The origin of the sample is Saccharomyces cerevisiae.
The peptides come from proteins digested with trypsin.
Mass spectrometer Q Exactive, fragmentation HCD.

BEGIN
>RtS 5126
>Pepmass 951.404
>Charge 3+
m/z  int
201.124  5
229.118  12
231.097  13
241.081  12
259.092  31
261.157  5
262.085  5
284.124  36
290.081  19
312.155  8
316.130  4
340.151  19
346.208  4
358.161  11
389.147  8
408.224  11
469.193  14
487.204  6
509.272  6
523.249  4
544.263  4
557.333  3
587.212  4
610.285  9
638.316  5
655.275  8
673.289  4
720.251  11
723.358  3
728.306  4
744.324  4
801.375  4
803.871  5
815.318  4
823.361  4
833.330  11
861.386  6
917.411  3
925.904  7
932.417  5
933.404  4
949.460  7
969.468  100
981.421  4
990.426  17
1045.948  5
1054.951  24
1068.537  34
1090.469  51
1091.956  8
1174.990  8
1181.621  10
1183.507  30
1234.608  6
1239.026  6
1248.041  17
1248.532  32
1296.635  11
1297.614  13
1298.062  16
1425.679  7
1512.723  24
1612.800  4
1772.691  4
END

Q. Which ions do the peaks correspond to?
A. 201.124 is int IS; 229.118 is int EV; 231.097 is a2; 241.081 is b2-H2O; 259.092 is b2; 261.157 is y2; 316.130 is int EW; 340.151 is b3-H2O; 358.161 is b3; 408.224 is y3; 469.193 is b4-H2O; 487.204 is b4; 523.249 is y4; 610.285 is y5; 655.275 is b5-H2O; 673.289 is b5; 744.324 is b6; 803.871 is y13++; 861.386 is y14++; 925.904 is y15++; 949.460 is y8; 981.421 is y16-H2O++; 990.426 is y16++; 1045.948 is y17-H2O++; 1054.951 is y17++; 1090.469 is y18++; 1174.990 is y19-NH3++; 1183.507 is y19++; 1234.608 is y10; 1239.026 is y20-H2O++; 1248.041 is y20++; 1248.532 is y20++ iso1

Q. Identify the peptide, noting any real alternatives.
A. EEVEWAEEEDEQDREPEISDFNK [confident, 99%]